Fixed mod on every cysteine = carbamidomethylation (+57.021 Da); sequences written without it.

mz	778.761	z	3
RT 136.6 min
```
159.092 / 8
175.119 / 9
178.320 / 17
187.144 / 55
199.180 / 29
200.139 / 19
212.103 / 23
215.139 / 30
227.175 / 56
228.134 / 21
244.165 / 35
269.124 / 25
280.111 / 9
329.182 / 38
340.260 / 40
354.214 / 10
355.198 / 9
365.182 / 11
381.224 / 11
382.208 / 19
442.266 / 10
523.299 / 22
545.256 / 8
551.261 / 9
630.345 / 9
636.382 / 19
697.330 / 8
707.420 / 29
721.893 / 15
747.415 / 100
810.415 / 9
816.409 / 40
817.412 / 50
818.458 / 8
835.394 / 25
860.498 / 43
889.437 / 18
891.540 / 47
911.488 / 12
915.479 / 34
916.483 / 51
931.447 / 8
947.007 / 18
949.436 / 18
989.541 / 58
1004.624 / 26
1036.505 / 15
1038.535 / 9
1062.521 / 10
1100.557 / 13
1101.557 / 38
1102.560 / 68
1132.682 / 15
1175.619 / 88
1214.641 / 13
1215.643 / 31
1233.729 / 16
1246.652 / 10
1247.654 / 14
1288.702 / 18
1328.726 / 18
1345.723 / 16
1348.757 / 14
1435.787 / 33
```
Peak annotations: 187.144: a2, 215.139: b2, 244.165: y2, 329.182: b3, 354.214: y7^2, 381.224: y3, 442.266: b4, 523.299: y5, 636.382: y6, 707.420: y7, 818.458: y16^2, 891.540: y9, 911.488: y18^2, 947.007: y19^2, 1004.624: y10, 1132.682: y11, 1233.729: y12, 1348.757: y13, 1435.787: y14
ID: TLNLADASLSDTQLIAAIAAHPK (confidence 99%)
PTMs: none; Chemical formula: C102H172N28O34; Calculated mass: 2333.2591 Da; Measured neutral mass: 2333.261 Da; Residues the ladder does not order: T1-L2, D6-A7, S8-L9, I15-A16, P22-K23
Likely also present: ILLLWVGEGSIEPK, charge 2, m/z 777.45; its peaks: 227.175: b2, 340.260: b3, 630.345: y6, 816.409: y8, 915.479: y9, 1101.557: y10, 1214.641: y11

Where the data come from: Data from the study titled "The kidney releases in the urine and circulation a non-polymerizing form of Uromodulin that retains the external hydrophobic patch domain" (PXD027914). Sample conditions: organism: Homo sapiens; method: Orbitrap Fusion Lumos, trypsin digest, EThcD. Proteolysis: trypsin. Ion dissociation was performed by HCD.